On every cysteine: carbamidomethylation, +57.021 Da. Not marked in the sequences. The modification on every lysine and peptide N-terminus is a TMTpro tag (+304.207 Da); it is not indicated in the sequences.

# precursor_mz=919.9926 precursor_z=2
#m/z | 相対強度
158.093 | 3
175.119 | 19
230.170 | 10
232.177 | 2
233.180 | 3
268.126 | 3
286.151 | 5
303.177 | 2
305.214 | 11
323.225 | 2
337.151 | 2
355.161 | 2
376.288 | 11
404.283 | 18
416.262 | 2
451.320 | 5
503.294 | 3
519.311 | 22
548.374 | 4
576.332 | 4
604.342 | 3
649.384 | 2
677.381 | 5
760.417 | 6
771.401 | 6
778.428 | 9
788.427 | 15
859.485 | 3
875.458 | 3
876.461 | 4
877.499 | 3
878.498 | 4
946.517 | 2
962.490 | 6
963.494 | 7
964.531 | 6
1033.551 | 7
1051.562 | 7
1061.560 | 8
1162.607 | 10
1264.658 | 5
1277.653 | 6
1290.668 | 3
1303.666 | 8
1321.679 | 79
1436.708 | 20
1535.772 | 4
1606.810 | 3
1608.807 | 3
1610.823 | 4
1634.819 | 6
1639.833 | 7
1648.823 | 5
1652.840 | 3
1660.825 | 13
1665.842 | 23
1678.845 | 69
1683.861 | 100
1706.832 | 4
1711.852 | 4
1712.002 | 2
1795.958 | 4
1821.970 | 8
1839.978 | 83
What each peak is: 175.119 [y(1) +R], 303.177 [y(2) +Q], 416.262 [y(3) +L], 503.294 [y(4) +S], 604.342 [y(5) +T], 788.427 [y(7) +PS], 875.458 [y(8) +S], 962.490 [y(9) +S], 1061.560 [y(10) +V], 1162.607 [y(11) +T], 404.283 [b(1) +V], 519.311 [b(2) +N[+0.9840]], 576.332 [b(3) +G], 677.381 [b(4) +T], 778.428 [b(5) +T], 877.499 [b(6) +V], 964.531 [b(7) +S], 1051.562 [b(8) +S], 158.093 [y(1)-NH3], 286.151 [y(2)-NH3], 771.401 [y(7)-NH3], 760.417 [b(5)-H2O], 859.485 [b(6)-H2O], 946.517 [b(7)-H2O], 1033.551 [b(8)-H2O], 376.288 [a(1)], 649.384 [a(4)], 305.214 [cleaved tag], 963.494 [y(9) M+1]
First choice: VN[+0.9840]GTTVSSPSTSLQR - secure
Formula: C70[13C]7H132N20[15N]2O29
Matched intensity: 29%
Backbone bonds with an ion: 13 of 14
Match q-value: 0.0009
Species: Homo sapiens
Residues whose order the peaks leave open: P9-S10

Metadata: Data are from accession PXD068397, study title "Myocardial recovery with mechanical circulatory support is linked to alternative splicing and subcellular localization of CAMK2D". Sample species: Homo sapiens. enzyme=trypsin. The mass spectrometer was Q Exactive HF-X. Processing: isotope clusters collapsed and converted to charge 1; other peaks left as measured.